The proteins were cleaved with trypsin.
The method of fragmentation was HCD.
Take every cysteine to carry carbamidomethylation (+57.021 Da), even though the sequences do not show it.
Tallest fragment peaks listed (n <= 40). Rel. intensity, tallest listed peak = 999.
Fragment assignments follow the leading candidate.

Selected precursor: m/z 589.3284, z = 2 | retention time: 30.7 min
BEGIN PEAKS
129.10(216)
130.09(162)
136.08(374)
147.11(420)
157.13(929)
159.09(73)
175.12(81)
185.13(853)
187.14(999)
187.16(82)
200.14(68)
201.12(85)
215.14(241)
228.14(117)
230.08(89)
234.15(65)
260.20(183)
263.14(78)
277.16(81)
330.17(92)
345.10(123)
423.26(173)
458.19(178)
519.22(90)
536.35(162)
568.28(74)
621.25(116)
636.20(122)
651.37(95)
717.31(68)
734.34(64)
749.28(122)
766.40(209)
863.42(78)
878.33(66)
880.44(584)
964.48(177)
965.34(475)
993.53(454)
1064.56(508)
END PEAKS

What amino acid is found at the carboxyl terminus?
Residue: lysine (K).

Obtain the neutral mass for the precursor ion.
Subtract 1.00728 from the m/z and multiply the result by 2: 1176.642 Da.

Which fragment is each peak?
147.11 y1+ +K
260.20 y2+ +I
423.26 y3+ +Y
536.35 y4+ +L
651.37 y5+ +D
766.40 y6+ +D
880.44 y7+ +N
993.53 y8+ +L
1064.56 y9+ +A
185.13 b2+ +IA
129.10 y1-H2O+
130.09 y1-NH3+
863.42 y7-NH3+
157.13 a2+
200.14 internal LN-CO
228.14 internal LN
230.08 internal ND
277.16 internal LY
345.10 internal NDD
458.19 internal LNDD
136.08 Y immonium

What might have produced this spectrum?
IALNDDLYIK
Confidence: 0.99